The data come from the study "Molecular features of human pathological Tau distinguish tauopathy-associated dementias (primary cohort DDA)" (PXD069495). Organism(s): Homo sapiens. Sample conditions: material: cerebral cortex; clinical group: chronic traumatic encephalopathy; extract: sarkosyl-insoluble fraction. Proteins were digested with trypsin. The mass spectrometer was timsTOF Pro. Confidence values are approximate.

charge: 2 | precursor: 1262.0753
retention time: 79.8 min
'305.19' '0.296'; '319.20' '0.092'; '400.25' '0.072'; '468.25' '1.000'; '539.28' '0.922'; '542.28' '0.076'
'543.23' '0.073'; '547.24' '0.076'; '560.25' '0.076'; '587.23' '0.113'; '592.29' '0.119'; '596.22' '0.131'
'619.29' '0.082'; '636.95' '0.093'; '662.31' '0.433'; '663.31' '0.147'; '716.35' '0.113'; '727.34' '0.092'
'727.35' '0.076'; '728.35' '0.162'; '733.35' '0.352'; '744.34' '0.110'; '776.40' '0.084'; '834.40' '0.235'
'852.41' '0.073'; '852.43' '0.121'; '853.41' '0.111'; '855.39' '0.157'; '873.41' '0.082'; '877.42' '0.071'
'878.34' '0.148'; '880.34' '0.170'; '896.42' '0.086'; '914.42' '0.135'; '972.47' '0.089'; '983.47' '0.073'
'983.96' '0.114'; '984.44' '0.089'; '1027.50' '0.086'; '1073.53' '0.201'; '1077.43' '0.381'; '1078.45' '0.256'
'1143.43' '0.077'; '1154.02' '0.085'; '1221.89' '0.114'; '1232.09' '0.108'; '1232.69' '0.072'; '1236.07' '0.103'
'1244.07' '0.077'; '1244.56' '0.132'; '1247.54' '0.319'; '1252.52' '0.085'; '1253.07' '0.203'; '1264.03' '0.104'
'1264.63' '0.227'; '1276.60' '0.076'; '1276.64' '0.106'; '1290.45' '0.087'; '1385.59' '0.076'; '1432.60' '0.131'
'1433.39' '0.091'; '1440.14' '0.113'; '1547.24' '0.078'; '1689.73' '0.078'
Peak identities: 305.19 = y3 +TGK | 468.25 = y4 +Y | 539.28 = y5 +A | 727.35 = y7 +GM | 878.34 = y8 +C[+47.9847] | 1077.43 = y11 +GAA | 1247.54 = y13 +GL | 1432.60 = y15 +GQ | 1689.73 = y18 +GSL | 662.31 = b6 | 733.35 = b7 +A | 834.40 = b8 +T | 1276.60 = b13 | 1154.02 = y24-NH3++ | 873.41 = b9-H2O | 1073.53 = b11-H2O | 1253.07 = p-H2O++
Possible peptides:
- QAFTDVATGSLGQGLGAAC[+47.9847]GMAYTGK	weak, 40%